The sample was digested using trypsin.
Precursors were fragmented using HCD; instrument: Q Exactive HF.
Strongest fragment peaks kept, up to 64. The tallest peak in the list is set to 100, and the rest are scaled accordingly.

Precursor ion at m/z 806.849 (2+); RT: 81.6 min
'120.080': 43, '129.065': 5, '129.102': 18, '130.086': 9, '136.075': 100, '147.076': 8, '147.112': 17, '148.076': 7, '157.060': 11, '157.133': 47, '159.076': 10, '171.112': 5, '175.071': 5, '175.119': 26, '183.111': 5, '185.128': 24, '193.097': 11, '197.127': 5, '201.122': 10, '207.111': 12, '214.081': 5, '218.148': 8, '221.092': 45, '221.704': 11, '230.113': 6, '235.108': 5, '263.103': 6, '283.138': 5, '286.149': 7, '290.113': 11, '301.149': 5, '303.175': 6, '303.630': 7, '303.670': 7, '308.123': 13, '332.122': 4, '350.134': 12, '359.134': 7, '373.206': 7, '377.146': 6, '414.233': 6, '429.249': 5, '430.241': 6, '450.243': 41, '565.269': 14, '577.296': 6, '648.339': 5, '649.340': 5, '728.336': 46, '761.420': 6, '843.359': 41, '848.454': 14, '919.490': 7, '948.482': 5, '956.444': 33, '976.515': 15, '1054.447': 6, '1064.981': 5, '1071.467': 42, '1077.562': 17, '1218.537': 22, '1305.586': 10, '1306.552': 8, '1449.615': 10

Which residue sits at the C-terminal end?
Arginine [R].

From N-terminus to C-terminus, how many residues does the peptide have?
13 amino acid residues.

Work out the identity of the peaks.
- imm. F, 120.080
- imm. Y, 136.075
- internal SS-CO, 147.076
- internal SS-H2O, 157.060
- internal SS, 175.071
- y1, 175.119
- a2, 193.097
- internal SF-CO, 207.111
- b2, 221.092
- internal SF, 235.108
- internal FD, 263.103
- y2-NH3, 286.149
- b3-H2O, 290.113
- y2, 303.175
- b3, 308.123
- internal SFD-H2O, 332.122
- internal SFD, 350.134
- b4-H2O, 377.146
- y3, 450.243
- y4, 565.269
- y5, 728.336
- y6, 843.359
- y7, 956.444
- y8-NH3, 1054.447
- y8, 1071.467
- y9, 1218.537
- y10, 1305.586
- y12, 1449.615

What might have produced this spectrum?
YGSSFDLDYDFQR (near certain)

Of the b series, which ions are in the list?
b2 and b3.